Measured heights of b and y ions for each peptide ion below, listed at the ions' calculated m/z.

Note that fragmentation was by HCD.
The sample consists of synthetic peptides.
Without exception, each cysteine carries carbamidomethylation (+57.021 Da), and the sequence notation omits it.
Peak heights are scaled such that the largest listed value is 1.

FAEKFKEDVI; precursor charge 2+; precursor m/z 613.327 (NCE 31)
132.1019 / 0.30 [y1]
219.1128 / 0.98 [b2]
231.1703 / 0.21 [y2]
348.1554 / 0.23 [b3]
439.7527 / 0.08 [y7²⁺]
440.7318 / 0.06 [b7²⁺]
476.2504 / 0.10 [b4]
498.2453 / 0.89 [b8²⁺]
504.2740 / 0.21 [y8²⁺]
539.7926 / 0.36 [y9²⁺]
547.7795 / 1.00 [b9²⁺]
603.3348 / 0.14 [y5]
623.3188 / 0.16 [b5]
750.4033 / 0.30 [y6]
751.4138 / 0.19 [b6]
878.4982 / 0.29 [y7]
880.4564 / 0.14 [b7]
995.4833 / 0.36 [b8]
1007.5408 / 0.29 [y8]
1078.5779 / 0.06 [y9]
1094.5516 / 0.22 [b9]

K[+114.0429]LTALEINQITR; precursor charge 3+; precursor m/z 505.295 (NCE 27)
175.1190 / 0.09 [y1]
276.1666 / 0.23 [y2]
316.1797 / 0.08 [y5²⁺]
321.2027 / 0.02 [b5²⁺]
356.2292 / 0.04 [b2]
372.7218 / 0.07 [y6²⁺]
385.7240 / 0.05 [b6²⁺]
389.2507 / 0.38 [y3]
442.2660 / 0.02 [b7²⁺]
457.2769 / 0.06 [b3]
499.2875 / 0.09 [b8²⁺]
517.3093 / 0.42 [y4]
528.3140 / 0.35 [b4]
563.3168 / 0.04 [b9²⁺]
579.8275 / 0.01 [y10²⁺]
631.3522 / 1.00 [y5]
641.3981 / 0.44 [b5]
744.4363 / 0.27 [y6]
770.4407 / 0.99 [b6]
873.4789 / 0.11 [y7]
883.5247 / 0.15 [b7]
997.5677 / 0.03 [b8]
1125.6262 / 0.02 [b9]

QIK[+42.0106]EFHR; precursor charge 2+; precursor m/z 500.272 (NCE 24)
175.1190 / 0.33 [y1]
242.1499 / 0.26 [b2]
312.1779 / 0.26 [y2]
379.7008 / 0.32 [y5²⁺]
412.2554 / 0.08 [b3]
436.2429 / 0.15 [y6²⁺]
459.2463 / 0.40 [y3]
541.2980 / 0.03 [b4]
588.2889 / 0.58 [y4]
758.3944 / 1.00 [y5]
825.4254 / 0.03 [b6]

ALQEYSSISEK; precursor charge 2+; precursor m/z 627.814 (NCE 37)
147.1128 / 0.28 [y1]
185.1284 / 0.44 [b2]
276.1554 / 0.17 [y2]
313.1870 / 0.18 [b3]
363.1874 / 1.00 [y3]
407.2031 / 0.03 [y7²⁺]
442.2296 / 0.06 [b4]
476.2715 / 0.24 [y4]
563.3035 / 0.38 [y5]
650.3356 / 0.61 [y6]
813.3989 / 0.49 [y7]
942.4415 / 0.36 [y8]
1070.5000 / 0.13 [y9]

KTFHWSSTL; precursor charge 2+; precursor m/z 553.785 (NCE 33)
132.1019 / 0.90 [y1]
233.1496 / 0.98 [y2]
320.1816 / 0.12 [y3]
394.1979 / 0.21 [b6²⁺]
437.7140 / 0.15 [b7²⁺]
514.2772 / 1.00 [b4]
593.2930 / 0.19 [y5]
700.3566 / 0.36 [b5]
730.3519 / 0.30 [y6]
787.3886 / 0.24 [b6]
874.4206 / 0.38 [b7]
975.4683 / 0.28 [b8]
978.4680 / 0.28 [y8]

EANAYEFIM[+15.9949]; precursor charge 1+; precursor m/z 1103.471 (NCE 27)
166.0532 / 1.00 [y1]
201.0870 / 0.05 [b2]
279.1373 / 0.98 [y2]
315.1299 / 0.40 [b3]
386.1670 / 0.71 [b4]
426.2057 / 0.81 [y3]
549.2303 / 0.62 [b5]
555.2483 / 0.42 [y4]
678.2729 / 0.84 [b6]
718.3116 / 0.29 [y5]
789.3488 / 0.07 [y6]
825.3414 / 0.86 [b7]
903.3917 / 0.10 [y7]
938.4254 / 0.33 [b8]

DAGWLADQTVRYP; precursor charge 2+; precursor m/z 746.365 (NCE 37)
116.0706 / 0.16 [y1]
187.0713 / 0.27 [b2]
244.0928 / 0.14 [b3]
279.1339 / 0.12 [y2]
430.1721 / 0.27 [b4]
435.2350 / 0.31 [y3]
534.3035 / 0.14 [y4]
543.2562 / 0.10 [b5]
614.2933 / 0.03 [b6]
635.3511 / 0.20 [y5]
763.4097 / 0.66 [y6]
878.4366 / 0.50 [y7]
949.4738 / 1.00 [y8]
1062.5579 / 0.77 [y9]
1213.5961 / 0.03 [b11]
1248.6372 / 0.04 [y10]
1305.6586 / 0.05 [y11]

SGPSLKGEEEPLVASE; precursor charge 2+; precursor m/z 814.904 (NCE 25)
148.0604 / 0.20 [y1]
235.0925 / 0.44 [y2]
306.1296 / 0.32 [y3]
329.1456 / 0.03 [b4]
405.1980 / 0.16 [y4]
442.2296 / 0.08 [b5]
507.7405 / 0.10 [b10²⁺]
556.2669 / 1.00 [b11²⁺]
570.3246 / 0.06 [b6]
612.8090 / 0.98 [b12²⁺]
615.3348 / 0.31 [y6]
627.3461 / 0.01 [b7]
662.3432 / 0.72 [b13²⁺]
697.8618 / 0.37 [b14²⁺]
741.3777 / 0.11 [b15²⁺]
742.8776 / 0.03 [y14²⁺]
744.3774 / 0.02 [y7]
756.3887 / 0.05 [b8]
885.4312 / 0.09 [b9]
1014.4738 / 0.56 [b10]
1059.4840 / 0.01 [y10]
1111.5266 / 0.01 [b11]
1187.5790 / 0.02 [y11]
1224.6107 / 0.42 [b12]
1323.6791 / 0.37 [b13]
1394.7162 / 0.11 [b14]

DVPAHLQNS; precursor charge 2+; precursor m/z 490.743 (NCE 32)
106.0499 / 0.11 [y1]
215.1026 / 0.28 [b2]
220.0928 / 0.15 [y2]
317.1714 / 0.05 [b6²⁺]
348.1514 / 0.05 [y3]
383.6957 / 0.16 [y7²⁺]
520.2514 / 0.05 [b5]
598.2944 / 0.26 [y5]
633.3355 / 0.09 [b6]
669.3315 / 0.08 [y6]
761.3940 / 0.04 [b7]
766.3842 / 1.00 [y7]

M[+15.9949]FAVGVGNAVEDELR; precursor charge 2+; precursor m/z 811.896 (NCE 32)
175.1190 / 0.12 [y1]
288.2030 / 0.10 [y2]
295.1111 / 0.72 [b2]
366.1482 / 0.96 [b3]
417.2456 / 0.14 [y3]
465.2166 / 0.07 [b4]
522.2381 / 0.09 [b5]
532.2725 / 0.09 [y4]
661.3151 / 0.10 [y5]
760.3835 / 0.12 [y6]
831.4207 / 0.15 [y7]
945.4636 / 0.11 [y8]
1002.4850 / 0.71 [y9]
1101.5535 / 0.18 [y10]
1158.5750 / 1.00 [y11]
1257.6433 / 0.38 [y12]
1328.6804 / 0.22 [y13]